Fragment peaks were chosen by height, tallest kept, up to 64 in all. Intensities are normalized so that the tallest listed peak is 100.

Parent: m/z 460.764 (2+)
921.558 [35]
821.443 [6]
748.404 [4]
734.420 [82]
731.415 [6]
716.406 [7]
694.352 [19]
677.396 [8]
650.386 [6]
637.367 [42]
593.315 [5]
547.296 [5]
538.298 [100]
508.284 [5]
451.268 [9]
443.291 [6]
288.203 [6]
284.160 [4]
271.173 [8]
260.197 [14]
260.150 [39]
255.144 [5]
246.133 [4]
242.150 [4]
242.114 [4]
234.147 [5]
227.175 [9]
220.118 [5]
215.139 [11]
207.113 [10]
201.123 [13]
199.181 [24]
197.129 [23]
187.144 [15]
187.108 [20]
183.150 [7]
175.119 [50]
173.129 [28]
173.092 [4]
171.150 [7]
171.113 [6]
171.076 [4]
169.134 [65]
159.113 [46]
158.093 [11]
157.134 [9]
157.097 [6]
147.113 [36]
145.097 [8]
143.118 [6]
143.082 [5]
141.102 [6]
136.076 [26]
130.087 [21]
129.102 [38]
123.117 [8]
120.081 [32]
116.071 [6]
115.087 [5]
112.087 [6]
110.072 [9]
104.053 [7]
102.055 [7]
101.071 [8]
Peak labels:
- y4, 538.298
- y6, 734.420
- y1, 175.119
- a2, 159.113
- y5, 637.367
- immonium Y, 136.076
- b2, 187.108
- y1-17, 158.093
- y3, 451.268
- y2-17, 271.173
- y6-18, 716.406
- immonium R-17, 112.087
- y2, 288.203
- b3, 284.160
Candidates:
* VSPVSYLR (prob. 99%)
Calculated mass: 919.5127 Da | Share of listed intensity explained: 40% | Cleavages seen: 6 of 7 | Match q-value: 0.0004 | Source protein: Nuclear pore membrane glycoprotein 210 (NUP210, Q8TEM1) | Location: 1371-1378 | Protein's organism: Homo sapiens | Stretches of unproven order: V1-S2

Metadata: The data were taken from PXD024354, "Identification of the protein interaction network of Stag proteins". Organism(s): Homo sapiens. Conditions of this sample: strain: HCT116 RAD21-mAID-mClover OsTIR1; material: chromatin-bound protein immunoprecipitate. Digestion was done with trypsin. Instrument = Q Exactive. Processing: isotope clusters collapsed and converted to charge 1; other peaks left as measured.